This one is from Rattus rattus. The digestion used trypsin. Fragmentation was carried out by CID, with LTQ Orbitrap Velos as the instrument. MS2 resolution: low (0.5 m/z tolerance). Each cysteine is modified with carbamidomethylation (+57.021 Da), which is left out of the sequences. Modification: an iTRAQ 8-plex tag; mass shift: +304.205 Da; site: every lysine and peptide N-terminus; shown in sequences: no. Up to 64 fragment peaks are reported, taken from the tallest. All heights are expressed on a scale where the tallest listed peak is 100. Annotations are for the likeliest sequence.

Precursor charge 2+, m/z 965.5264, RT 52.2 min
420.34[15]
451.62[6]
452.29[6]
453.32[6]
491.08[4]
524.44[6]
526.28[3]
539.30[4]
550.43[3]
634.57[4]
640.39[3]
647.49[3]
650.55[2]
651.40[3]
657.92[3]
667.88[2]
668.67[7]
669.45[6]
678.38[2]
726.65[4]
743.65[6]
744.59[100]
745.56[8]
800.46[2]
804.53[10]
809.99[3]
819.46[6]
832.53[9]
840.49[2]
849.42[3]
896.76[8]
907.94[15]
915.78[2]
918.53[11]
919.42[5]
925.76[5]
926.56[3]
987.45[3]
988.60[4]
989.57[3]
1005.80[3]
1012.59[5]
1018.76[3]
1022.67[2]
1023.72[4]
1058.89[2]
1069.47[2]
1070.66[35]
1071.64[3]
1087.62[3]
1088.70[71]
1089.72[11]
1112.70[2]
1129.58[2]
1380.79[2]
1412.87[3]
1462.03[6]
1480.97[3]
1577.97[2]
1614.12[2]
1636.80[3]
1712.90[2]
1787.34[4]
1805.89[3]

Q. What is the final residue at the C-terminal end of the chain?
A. Lysine, K.

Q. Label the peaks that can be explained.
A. 550.43 -> y2 | 647.49 -> y3 | 744.59 -> y4 | 925.76 -> y5 | 1012.59 -> y6 | 420.34 -> b1 | 634.57 -> b3 | 819.46 -> b5 | 918.53 -> b6 | 1005.80 -> b7 | 726.65 -> y4-H2O | 650.55 -> y10-H3PO4^2 | 1412.87 -> y11-H3PO4 | 988.60 -> b7-NH3 | 1088.70 -> b8-H3PO4 | 745.56 -> y4 M+1 | 919.42 -> b6 M+1 | 926.56 -> y5 M+1 | 989.57 -> b7-NH3 M+1 | 1089.72 -> b8-H3PO4 M+1

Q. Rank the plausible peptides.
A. DLTGQVST(+79.97)PPVK, probability 98%

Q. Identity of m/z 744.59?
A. The ion y4 gives the peak at m/z 744.59; it corresponds to the last 4 residues (PPVK), charge 1+.